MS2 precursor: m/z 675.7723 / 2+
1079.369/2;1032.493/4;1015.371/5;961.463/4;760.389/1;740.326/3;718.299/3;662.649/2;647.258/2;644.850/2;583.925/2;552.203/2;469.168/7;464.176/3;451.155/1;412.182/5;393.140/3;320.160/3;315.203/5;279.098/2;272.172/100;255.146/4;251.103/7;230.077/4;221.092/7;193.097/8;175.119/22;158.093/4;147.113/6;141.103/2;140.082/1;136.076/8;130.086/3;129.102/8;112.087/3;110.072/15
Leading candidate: DYNAM(+15.99)HSEDPR (high)
Mods: oxidation on M5
Molecular formula: C54H79N17O22S
Calculated monoisotopic mass: 1349.5306 Da
Precursor error: -0.4 ppm
Bonds covered: 6 of 10
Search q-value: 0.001
Observed mass: 1349.530 Da
Stretches of unproven order: D1-Y2, H6-D9
Annotation: {"110.07": "immonium H", "112.09": "immonium R-NH3", "136.08": "immonium Y", "158.09": "y1-NH3", "175.12": "y1", "251.10": "a2", "255.15": "y2-NH3", "272.17": "y2", "279.10": "b2", "393.14": "b3", "464.18": "b4", "469.17": "int. HSED", "740.33": "y6", "1015.37": "b9-CH4SO", "1079.37": "b9"}
Probably co-isolated: GYVASNSKDDPAK (2+, m/z 676.33): y1 147.11, b2 221.09, y3 315.20, b3 320.16, y7 760.39, y9 961.46, y10 1032.49

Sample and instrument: organism=Arabidopsis thaliana. For digestion, trypsin was used. MS used: Q Exactive.